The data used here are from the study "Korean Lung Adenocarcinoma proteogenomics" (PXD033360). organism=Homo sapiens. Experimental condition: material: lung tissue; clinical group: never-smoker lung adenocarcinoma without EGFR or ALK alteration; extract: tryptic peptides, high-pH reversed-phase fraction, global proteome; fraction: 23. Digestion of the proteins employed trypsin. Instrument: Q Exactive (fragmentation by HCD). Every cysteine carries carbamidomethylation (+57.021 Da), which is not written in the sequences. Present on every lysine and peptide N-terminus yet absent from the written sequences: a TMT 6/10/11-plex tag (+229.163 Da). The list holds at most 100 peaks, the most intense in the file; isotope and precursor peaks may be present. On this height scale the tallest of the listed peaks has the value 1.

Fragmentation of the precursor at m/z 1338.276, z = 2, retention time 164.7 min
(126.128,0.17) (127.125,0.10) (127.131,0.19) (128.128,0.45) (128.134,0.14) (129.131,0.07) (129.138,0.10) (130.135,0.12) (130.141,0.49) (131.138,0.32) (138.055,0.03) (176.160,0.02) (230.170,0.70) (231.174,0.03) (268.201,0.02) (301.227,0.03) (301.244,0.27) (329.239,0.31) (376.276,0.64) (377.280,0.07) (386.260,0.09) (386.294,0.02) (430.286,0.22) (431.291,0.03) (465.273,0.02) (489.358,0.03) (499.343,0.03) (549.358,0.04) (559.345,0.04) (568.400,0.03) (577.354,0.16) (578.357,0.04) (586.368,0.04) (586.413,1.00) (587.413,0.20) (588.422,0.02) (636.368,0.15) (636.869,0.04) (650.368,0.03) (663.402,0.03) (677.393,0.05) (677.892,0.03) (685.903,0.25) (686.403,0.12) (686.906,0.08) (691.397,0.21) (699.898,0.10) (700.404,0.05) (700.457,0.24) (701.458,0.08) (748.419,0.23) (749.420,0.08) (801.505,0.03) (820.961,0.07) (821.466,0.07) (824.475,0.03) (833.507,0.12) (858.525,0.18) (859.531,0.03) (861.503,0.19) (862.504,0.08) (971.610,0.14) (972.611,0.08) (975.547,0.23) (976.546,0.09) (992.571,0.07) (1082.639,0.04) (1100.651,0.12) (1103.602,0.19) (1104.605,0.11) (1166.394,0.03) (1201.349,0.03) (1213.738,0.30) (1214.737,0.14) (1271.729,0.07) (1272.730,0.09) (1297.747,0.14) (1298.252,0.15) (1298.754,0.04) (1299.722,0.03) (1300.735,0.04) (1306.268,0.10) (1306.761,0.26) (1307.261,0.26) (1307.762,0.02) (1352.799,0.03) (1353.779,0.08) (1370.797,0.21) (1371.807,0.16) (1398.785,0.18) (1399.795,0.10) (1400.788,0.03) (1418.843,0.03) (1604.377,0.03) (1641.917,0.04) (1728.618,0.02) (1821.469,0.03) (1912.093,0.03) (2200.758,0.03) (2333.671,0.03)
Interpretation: VTFNGLNQM(ox)IVIELGTNPLK
P(correct): 0.90
Alternatives: none found
Calculated mass: 2674.5134 Da; From protein: Decorin (DCN, P07585); Position in protein: 168-187
Assignments: tag reporter (126.128), tag reporter (127.125), tag reporter (127.131), tag reporter (128.128), tag reporter (128.134), tag reporter (129.131), tag reporter (129.138), tag reporter (130.135), tag reporter (130.141), tag reporter (131.138), intact tag (230.170), intact tag+i (231.174), a1 (301.244), b1 (329.239), y1 (376.276), y1+i (377.280), b2 (430.286), b2+i (431.291), y2 (489.358), a3 (549.358), b3-H2O (559.345), y3-H2O (568.400), b3 (577.354), b3+i (578.357), y3 (586.413), y3+i (587.413), y3+2i (588.422), a4 (663.402), b4 (691.397), y4 (700.457), y4+i (701.458), b5 (748.419), b5+i (749.420), y5 (801.505), a6 (833.507), y6 (858.525), y6+i (859.531), b6 (861.503), b6+i (862.504), y7 (971.610), y7+i (972.611), b7 (975.547), b7+i (976.546), y8-H2O (1082.639), y8 (1100.651), b8 (1103.602), b8+i (1104.605), y9 (1213.738), y9+i (1214.737), b10-CH4SO (1299.722), b10-CH4SO+i (1300.735), precursor-CH4SO^2 (1306.268), precursor-CH4SO^2+i (1306.761), precursor-CH4SO^2+2i (1307.261), precursor-CH4SO^2+3i (1307.762), b11-CH4SO (1398.785), b11-CH4SO+i (1399.795), b11-CH4SO+2i (1400.788)